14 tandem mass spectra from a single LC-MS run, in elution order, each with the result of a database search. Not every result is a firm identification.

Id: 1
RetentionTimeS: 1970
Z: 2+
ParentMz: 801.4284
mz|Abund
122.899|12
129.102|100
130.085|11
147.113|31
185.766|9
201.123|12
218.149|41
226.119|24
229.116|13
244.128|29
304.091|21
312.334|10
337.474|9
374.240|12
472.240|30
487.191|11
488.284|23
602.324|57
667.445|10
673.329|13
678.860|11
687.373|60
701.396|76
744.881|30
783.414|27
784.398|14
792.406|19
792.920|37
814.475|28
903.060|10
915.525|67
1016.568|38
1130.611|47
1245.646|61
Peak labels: [(147.113, "y(1) +K"), (218.149, "y(2) +A"), (374.240, "y(4) +GV"), (488.284, "y(6) +GG"), (602.324, "y(7) +N"), (701.396, "y(8) +V"), (814.475, "y(9) +I"), (915.525, "y(10) +T"), (1016.568, "y(11) +T"), (1130.611, "y(12) +N"), (1245.646, "y(13) +D"), (687.373, "y(14)^2+ +K"), (744.881, "y(15)^2+ +D"), (229.116, "b(2) +ID"), (472.240, "b(4) +KD"), (129.102, "y(1)-H2O"), (130.085, "y(1)-NH3"), (678.860, "y(14)-NH3^2+"), (201.123, "a(2)"), (792.920, "prec-NH3^2+"), (244.128, "int DK")]
Assignment: IDKDNTTIVNGGGVAK
Confidence in the match: 99%
Mods: none
Chemical formula: C67H116N20O25
Cleavages seen: 13 of 15
Measured neutral mass: 1600.842 Da

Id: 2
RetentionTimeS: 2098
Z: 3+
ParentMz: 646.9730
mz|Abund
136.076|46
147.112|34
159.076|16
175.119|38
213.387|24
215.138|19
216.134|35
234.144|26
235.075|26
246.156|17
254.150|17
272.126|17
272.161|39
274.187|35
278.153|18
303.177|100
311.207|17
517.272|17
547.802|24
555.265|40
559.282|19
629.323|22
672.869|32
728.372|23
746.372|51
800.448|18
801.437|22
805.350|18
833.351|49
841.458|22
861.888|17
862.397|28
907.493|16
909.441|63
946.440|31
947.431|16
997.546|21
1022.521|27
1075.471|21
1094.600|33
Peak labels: [(175.119, "y(1) +R"), (303.177, "y(2) +Q"), (555.265, "y(4) +HD"), (833.351, "y(6) +YD"), (946.440, "y(7) +L"), (1075.471, "y(8) +E"), (805.350, "y(12)^2+"), (861.888, "y(13)^2+ +L"), (216.134, "b(2) +SK"), (311.207, "b(3)-H2O"), (136.076, "immonium Y"), (862.397, "y(13)^2+ isotope")]
Assignment: SKLENYQELYDHDQR as its M+1 isotope
Confidence in the match: 99%
Mods: none
Chemical formula: C83H124N24O30
Cleavages seen: 8 of 14
Measured neutral mass: 1937.897 Da (M+1 peak)

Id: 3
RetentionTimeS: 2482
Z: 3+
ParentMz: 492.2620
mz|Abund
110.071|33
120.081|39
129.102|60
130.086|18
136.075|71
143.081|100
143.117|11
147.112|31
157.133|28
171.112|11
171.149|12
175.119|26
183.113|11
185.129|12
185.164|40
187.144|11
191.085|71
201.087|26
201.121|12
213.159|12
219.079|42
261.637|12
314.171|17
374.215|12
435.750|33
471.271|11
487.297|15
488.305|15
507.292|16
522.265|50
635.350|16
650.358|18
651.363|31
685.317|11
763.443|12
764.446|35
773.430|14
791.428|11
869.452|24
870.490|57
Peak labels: [(175.119, "y(1) +R"), (870.490, "y(7)"), (435.750, "y(7)^2+"), (471.271, "y(8)^2+ +A"), (219.079, "b(2) +SM"), (191.085, "a(2)"), (314.171, "int AEL")]
Assignment: SMAELAPANKVWR as its M+2 isotope
Confidence in the match: 85%
Mods: none
Chemical formula: C65H105N19O18S
Cleavages seen: 4 of 12
Measured neutral mass: 1473.764 Da (M+2 peak)

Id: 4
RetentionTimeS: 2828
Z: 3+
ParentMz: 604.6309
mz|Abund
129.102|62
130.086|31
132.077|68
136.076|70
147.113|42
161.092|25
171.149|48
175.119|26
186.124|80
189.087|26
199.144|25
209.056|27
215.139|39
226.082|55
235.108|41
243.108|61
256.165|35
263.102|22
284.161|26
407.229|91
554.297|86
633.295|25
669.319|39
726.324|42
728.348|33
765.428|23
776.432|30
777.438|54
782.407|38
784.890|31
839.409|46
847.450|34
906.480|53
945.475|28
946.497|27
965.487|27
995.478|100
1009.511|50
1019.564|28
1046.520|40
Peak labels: [(147.113, "y(1) +K"), (407.229, "y(3) +PY"), (554.297, "y(4) +F"), (669.319, "y(5) +D"), (782.407, "y(6) +L"), (945.475, "y(7) +Y"), (1046.520, "y(8) +T"), (728.348, "y(12)^2+"), (784.890, "y(13)^2+ +L"), (243.108, "b(2) +NQ"), (129.102, "y(1)-H2O"), (130.086, "y(1)-NH3"), (226.082, "b(2)-NH3"), (136.076, "immonium Y")]
Assignment: NQLGSHQTYLDFPYK as its M+1 isotope
Confidence in the match: 99%
Mods: none
Chemical formula: C83H119N21O25
Cleavages seen: 9 of 14
Measured neutral mass: 1810.871 Da (M+1 peak)

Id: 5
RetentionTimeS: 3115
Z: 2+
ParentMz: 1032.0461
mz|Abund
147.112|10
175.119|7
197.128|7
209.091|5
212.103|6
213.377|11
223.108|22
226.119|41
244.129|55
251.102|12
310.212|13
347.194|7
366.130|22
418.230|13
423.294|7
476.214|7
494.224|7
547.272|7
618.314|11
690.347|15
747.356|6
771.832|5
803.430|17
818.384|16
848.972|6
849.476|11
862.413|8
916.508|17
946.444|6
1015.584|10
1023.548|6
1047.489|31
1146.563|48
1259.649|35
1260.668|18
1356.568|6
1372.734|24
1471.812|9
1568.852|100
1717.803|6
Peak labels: [(147.112, "y(1) +K"), (347.194, "y(3) +AE"), (418.230, "y(4) +A"), (547.272, "y(5) +E"), (618.314, "y(6) +A"), (747.356, "y(7) +E"), (818.384, "y(8) +A"), (946.444, "y(9) +Q"), (1047.489, "y(10) +T"), (1146.563, "y(11) +V"), (1259.649, "y(12) +I"), (1372.734, "y(13) +L"), (1471.812, "y(14) +V"), (1568.852, "y(15) +P"), (848.972, "y(16)^2+ +K"), (251.102, "b(2) +SY"), (366.130, "b(3) +D"), (494.224, "b(4) +K"), (690.347, "b(6) +PV"), (803.430, "b(7) +L"), (916.508, "b(8) +I"), (1015.584, "b(9) +V"), (476.214, "b(4)-H2O"), (223.108, "a(2)"), (197.128, "int PV"), (244.129, "int DK"), (310.212, "int PVL"), (423.294, "int PVLI"), (849.476, "y(16)^2+ isotope")]
Assignment: SYDKPVLIVTQAEAEAAEK as its M+1 isotope
Confidence in the match: 99%
Mods: none
Chemical formula: C91H148N22O32
Cleavages seen: 16 of 18
Measured neutral mass: 2062.078 Da (M+1 peak)

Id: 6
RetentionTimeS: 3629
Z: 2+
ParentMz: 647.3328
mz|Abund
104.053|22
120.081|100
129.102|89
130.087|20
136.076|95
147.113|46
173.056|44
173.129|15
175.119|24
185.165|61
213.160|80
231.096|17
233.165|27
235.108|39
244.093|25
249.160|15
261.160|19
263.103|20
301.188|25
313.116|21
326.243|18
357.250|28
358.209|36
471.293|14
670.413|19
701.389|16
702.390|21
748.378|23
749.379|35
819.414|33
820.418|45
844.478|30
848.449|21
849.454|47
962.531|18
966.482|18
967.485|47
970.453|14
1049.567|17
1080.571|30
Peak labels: [(147.113, "y(1) +K"), (301.188, "y(3) +PG"), (358.209, "y(4) +G"), (471.293, "y(5) +I"), (701.389, "y(7) +TE"), (848.449, "y(8) +F"), (173.056, "b(2) +DG"), (244.093, "b(3) +A"), (129.102, "y(1)-H2O"), (130.087, "y(1)-NH3"), (313.116, "b(4)-H2O"), (120.081, "immonium F"), (702.390, "y(7) isotope"), (849.454, "y(8) isotope")]
Assignment: DGASLFTEIGPGK as its M+2 isotope
Confidence in the match: 99%
Mods: none
Chemical formula: C57H90N14O20
Cleavages seen: 8 of 12
Measured neutral mass: 1292.651 Da (M+2 peak)

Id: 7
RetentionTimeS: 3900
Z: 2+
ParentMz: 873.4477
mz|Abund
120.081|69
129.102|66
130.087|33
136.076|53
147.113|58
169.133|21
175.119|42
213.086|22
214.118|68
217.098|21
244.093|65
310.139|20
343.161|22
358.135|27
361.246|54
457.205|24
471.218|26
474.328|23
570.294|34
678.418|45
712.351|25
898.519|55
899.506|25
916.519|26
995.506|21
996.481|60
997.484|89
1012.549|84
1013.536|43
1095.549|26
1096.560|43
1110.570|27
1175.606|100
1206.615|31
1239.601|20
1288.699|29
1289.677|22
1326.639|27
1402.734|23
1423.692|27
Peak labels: [(147.113, "y(1) +K"), (361.246, "y(3) +TL"), (474.328, "y(4) +I"), (678.418, "y(6) +GF"), (1012.549, "y(9) +NGY"), (1175.606, "y(10) +Y"), (1288.699, "y(11) +L"), (1402.734, "y(12) +N"), (214.118, "b(2) +VN"), (343.161, "b(3) +E"), (457.205, "b(4) +N"), (570.294, "b(5) +L"), (129.102, "y(1)-H2O"), (130.087, "y(1)-NH3"), (244.093, "int NE"), (358.135, "int NEN"), (471.218, "int NENL"), (120.081, "immonium F"), (136.076, "immonium Y")]
Assignment: VNENLYNGYGFITLK as its M+1 isotope
Confidence in the match: 99%
Mods: none
Chemical formula: C81H121N19O24
Cleavages seen: 9 of 14
Measured neutral mass: 1744.881 Da (M+1 peak)

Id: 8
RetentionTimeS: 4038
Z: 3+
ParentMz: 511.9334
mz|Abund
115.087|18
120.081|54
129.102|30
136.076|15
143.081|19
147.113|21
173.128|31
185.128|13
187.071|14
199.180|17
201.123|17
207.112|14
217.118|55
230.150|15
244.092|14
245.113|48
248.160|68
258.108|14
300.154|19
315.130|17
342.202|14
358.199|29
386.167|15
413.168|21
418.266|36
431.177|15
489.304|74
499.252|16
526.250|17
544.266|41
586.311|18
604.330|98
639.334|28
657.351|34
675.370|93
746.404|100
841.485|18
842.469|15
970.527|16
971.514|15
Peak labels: [(147.113, "y(1) +K"), (248.160, "y(2) +T"), (418.266, "y(4) +GI"), (489.304, "y(5) +A"), (604.330, "y(6) +D"), (675.370, "y(7) +A"), (746.404, "y(8) +A"), (245.113, "b(2) +TE[+14.0157]"), (358.199, "b(3) +L"), (586.311, "b(5) +ID"), (657.351, "b(6) +A"), (129.102, "y(1)-H2O"), (230.150, "y(2)-H2O"), (201.123, "y(4)-NH3^2+"), (639.334, "b(6)-H2O"), (217.118, "a(2)"), (115.087, "int AA-CO"), (143.081, "int AA"), (187.071, "int DA"), (244.092, "int DAG"), (258.108, "int AAD"), (300.154, "int IDA"), (315.130, "int ADAG"), (342.202, "int LID")]
Assignment: TE[+14.0157]LIDAMAADAGITK
Confidence in the match: 90%
Mods: methylation on E2
Chemical formula: C65H112N16O24S
Cleavages seen: 11 of 14
Measured neutral mass: 1532.778 Da

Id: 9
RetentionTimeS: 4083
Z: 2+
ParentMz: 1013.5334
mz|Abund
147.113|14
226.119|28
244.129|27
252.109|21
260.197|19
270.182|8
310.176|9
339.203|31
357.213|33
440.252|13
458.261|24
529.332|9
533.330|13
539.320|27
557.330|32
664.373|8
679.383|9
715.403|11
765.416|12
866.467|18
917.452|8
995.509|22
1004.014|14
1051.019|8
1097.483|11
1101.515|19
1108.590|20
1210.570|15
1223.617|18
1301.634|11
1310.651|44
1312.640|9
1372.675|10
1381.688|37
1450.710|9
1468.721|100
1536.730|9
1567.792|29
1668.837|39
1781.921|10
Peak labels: [(147.113, "y(1) +K"), (260.197, "y(2) +I"), (533.330, "y(5) +SSV"), (664.373, "y(6) +M"), (765.416, "y(7) +T"), (866.467, "y(8) +T"), (995.509, "y(9) +E"), (1108.590, "y(10) +L"), (1223.617, "y(11) +D"), (1310.651, "y(12) +S"), (1381.688, "y(13) +A"), (1468.721, "y(14) +S"), (1567.792, "y(15) +V"), (1668.837, "y(16) +T"), (1781.921, "y(17) +L"), (244.129, "b(2) +DK"), (357.213, "b(3) +L"), (458.261, "b(4) +T"), (557.330, "b(5) +V"), (715.403, "b(7) +SA"), (917.452, "b(9) +SD"), (1450.710, "y(14)-H2O"), (226.119, "b(2)-H2O"), (339.203, "b(3)-H2O"), (440.252, "b(4)-H2O"), (539.320, "b(5)-H2O"), (529.332, "a(5)"), (1004.014, "prec-H2O^2+")]
Assignment: DKLTVSASDLETTMSSVIK as its M+1 isotope
Confidence in the match: 99%
Mods: none
Chemical formula: C85H149N21O33S
Cleavages seen: 15 of 18
Measured neutral mass: 2025.052 Da (M+1 peak)

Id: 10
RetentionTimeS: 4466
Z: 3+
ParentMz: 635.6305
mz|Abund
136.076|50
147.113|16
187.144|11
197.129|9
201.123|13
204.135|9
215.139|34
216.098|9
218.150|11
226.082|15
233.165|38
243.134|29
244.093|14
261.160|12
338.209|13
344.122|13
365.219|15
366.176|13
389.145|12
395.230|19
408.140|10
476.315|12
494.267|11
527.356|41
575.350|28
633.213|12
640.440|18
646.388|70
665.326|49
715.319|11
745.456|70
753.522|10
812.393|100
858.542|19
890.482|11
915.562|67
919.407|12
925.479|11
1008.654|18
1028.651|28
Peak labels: [(147.113, "y(1) +K"), (218.150, "y(2) +A"), (365.219, "y(3) +F"), (494.267, "y(4) +E"), (665.326, "y(6) +GN"), (812.393, "y(7) +F"), (925.479, "y(8) +L"), (244.093, "b(2) +EN"), (201.123, "y(2)-NH3"), (226.082, "b(2)-H2O"), (389.145, "b(3)-H2O"), (633.213, "b(5)-H2O"), (216.098, "a(2)"), (408.140, "int YED"), (136.076, "immonium Y")]
Assignment: ENYEDLNTLFGNEFAK as its M+1 isotope
Confidence in the match: 98%
Mods: none
Chemical formula: C85H122N20O30
Cleavages seen: 8 of 15
Measured neutral mass: 1903.870 Da (M+1 peak)

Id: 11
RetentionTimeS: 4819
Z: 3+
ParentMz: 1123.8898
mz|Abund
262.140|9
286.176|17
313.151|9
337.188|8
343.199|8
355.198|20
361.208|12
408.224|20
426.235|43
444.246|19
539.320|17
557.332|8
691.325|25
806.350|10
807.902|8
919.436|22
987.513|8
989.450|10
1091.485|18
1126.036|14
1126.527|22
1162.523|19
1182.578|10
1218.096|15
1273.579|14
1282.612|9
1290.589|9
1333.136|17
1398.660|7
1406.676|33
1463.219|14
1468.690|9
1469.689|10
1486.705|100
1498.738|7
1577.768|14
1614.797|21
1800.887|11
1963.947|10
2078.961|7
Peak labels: [(262.140, "y(2) +DK"), (361.208, "y(3) +V"), (691.325, "y(6) +NTD"), (806.350, "y(7) +D"), (919.436, "y(8) +L"), (1091.485, "y(10) +GD"), (1162.523, "y(11) +A"), (1290.589, "y(12) +Q"), (1486.705, "y(14) +PV"), (1614.797, "y(15) +K"), (807.902, "y(15)^2+"), (1800.887, "y(16) +W"), (1963.947, "y(17) +Y"), (2078.961, "y(18) +D"), (1126.036, "y(20)^2+ +TA"), (1182.578, "y(21)^2+ +L"), (1218.096, "y(22)^2+ +A"), (1282.612, "y(23)^2+ +E"), (1333.136, "y(24)^2+ +T"), (1406.676, "y(25)^2+ +F"), (1463.219, "y(26)^2+ +I"), (1498.738, "y(27)^2+ +A"), (1577.768, "y(29)^2+ +AS"), (286.176, "b(3) +TIA"), (444.246, "b(5) +SA"), (557.332, "b(6) +I"), (343.199, "y(3)-H2O"), (1468.690, "y(14)-H2O"), (1469.689, "y(14)-NH3"), (355.198, "b(4)-H2O"), (426.235, "b(5)-H2O"), (539.320, "b(6)-H2O"), (987.513, "b(10)-H2O")]
Assignment: TIASAIFTEALTADYWKPVQAGDLDNTDVDK as its M+1 isotope
Confidence in the match: 99%
Mods: none
Chemical formula: C150H230N36O52
Cleavages seen: 23 of 30
Measured neutral mass: 3368.648 Da (M+1 peak)

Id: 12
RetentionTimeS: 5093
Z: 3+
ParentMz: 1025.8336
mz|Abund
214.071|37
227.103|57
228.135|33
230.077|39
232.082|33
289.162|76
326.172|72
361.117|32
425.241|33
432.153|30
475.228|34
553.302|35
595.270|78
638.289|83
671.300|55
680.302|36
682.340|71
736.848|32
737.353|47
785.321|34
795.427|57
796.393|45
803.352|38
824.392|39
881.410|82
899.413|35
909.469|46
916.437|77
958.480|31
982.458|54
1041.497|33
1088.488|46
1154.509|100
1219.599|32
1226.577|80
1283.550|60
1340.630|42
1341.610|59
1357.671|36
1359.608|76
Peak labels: [(1357.671, "y(12)"), (803.352, "b(8)"), (916.437, "b(9) +L"), (1088.488, "b(11) +GD"), (1340.630, "y(12)-NH3"), (671.300, "b(7)-H2O"), (899.413, "b(9)-NH3"), (1359.608, "b(14)-H2O"), (326.172, "int PEV"), (361.117, "int MDN"), (425.241, "int PEVV"), (432.153, "int MDNA"), (553.302, "int PEVVQ"), (682.340, "int PEVVQE")]
Assignment: IASNDTSNLGDTSTLLNPEVVQEIMDNAL as its M+1 isotope
Confidence in the match: 55%
Measured neutral mass: 3074.479 Da (M+1 peak)

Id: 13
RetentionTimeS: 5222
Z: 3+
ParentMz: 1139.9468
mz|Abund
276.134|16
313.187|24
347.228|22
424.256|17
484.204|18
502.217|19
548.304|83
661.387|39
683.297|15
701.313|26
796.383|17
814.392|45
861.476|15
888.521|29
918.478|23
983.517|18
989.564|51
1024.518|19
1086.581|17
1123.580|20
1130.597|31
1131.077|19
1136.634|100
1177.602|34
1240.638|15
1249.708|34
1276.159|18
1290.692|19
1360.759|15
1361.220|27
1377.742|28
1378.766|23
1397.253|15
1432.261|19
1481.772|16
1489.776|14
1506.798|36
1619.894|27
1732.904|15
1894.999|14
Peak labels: [(347.228, "y(3) +SLK"), (548.304, "y(5) +SN"), (661.387, "y(6) +I"), (888.521, "y(8) +NL"), (989.564, "y(9) +T"), (1136.634, "y(10) +F"), (1249.708, "y(11) +L"), (1506.798, "y(13) +EQ"), (1619.894, "y(14) +L"), (1894.999, "y(16) +FQ"), (313.187, "b(3) +AQI"), (701.313, "b(7)"), (814.392, "b(8) +L"), (1024.518, "b(10) +PI"), (1123.580, "b(11) +V"), (1360.759, "y(12)-NH3"), (1489.776, "y(13)-NH3"), (683.297, "b(7)-H2O"), (796.383, "b(8)-H2O"), (276.134, "int QF"), (424.256, "int PIVN")]
Assignment: AQISADDLPIVNGVQFQLEQLFTNLISNSLK as its M+2 isotope
Confidence in the match: 85%
Other contenders: AQISADDLPIVN[+0.9840]GVQFQLEQLFTNLISNSLK as its M+1 isotope (15%)
Either deamidation, or the instrument picked a heavier isotope.
Mods: none
Chemical formula: C153H247N39O49
Cleavages seen: 15 of 30
Measured neutral mass: 3416.819 Da (M+2 peak)

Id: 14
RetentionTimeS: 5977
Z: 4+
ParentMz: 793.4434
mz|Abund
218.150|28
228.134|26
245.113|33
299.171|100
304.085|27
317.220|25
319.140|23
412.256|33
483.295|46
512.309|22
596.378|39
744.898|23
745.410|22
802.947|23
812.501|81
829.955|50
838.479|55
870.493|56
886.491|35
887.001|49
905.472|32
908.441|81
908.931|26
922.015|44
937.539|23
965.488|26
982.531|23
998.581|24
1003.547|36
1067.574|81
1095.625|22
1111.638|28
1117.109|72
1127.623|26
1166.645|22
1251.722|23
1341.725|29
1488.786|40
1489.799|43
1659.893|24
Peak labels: [(218.150, "y(2) +AK"), (317.220, "y(3) +V"), (870.493, "y(8)"), (998.581, "y(9) +K"), (1127.623, "y(10) +E"), (1341.725, "y(12) +DV"), (1488.786, "y(13) +F"), (744.898, "y(13)^2+"), (829.955, "y(15)^2+ +AV"), (886.491, "y(16)^2+ +I"), (922.015, "y(17)^2+ +A"), (1003.547, "y(18)^2+ +Y"), (1067.574, "y(20)^2+ +GA"), (1117.109, "y(21)^2+ +V"), (1166.645, "y(22)^2+ +V"), (299.171, "b(3) +AVQ"), (412.256, "b(4) +I"), (483.295, "b(5) +A"), (596.378, "b(6) +L"), (838.479, "b(8) +NQ"), (937.539, "b(9) +V"), (228.134, "int VQ"), (1489.799, "y(13) isotope")]
Assignment: AVQIALNQVVGAYAIAVFDVEKPDEIVVAK as its M+1 isotope
Confidence in the match: 99%
Mods: none
Chemical formula: C146H237N35O43
Cleavages seen: 18 of 29
Measured neutral mass: 3169.744 Da (M+1 peak)

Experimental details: Source species: Maribacter sp. MAR_2009_72. Cells pelleted, bead-beating lysis, short SDS-PAGE run, in-gel trypsin digestion, C18 desalting; EASY-nLC 1200 with self-packed C18 column, 85 min gradient, Q Exactive HF data-dependent top 15 acquisition, label-free quantification. Experimental condition: strain: MAR_2009_72 (DSM 29384); material: cells; medium: HaHa_100V with 0.3 g/L casamino acids; treatment: galactose; dose: 2 g/L; time: harvest at OD600 0.25. Cleavage enzyme: trypsin. Mass spectrometer: Q Exactive HF. Fragmentation method: HCD.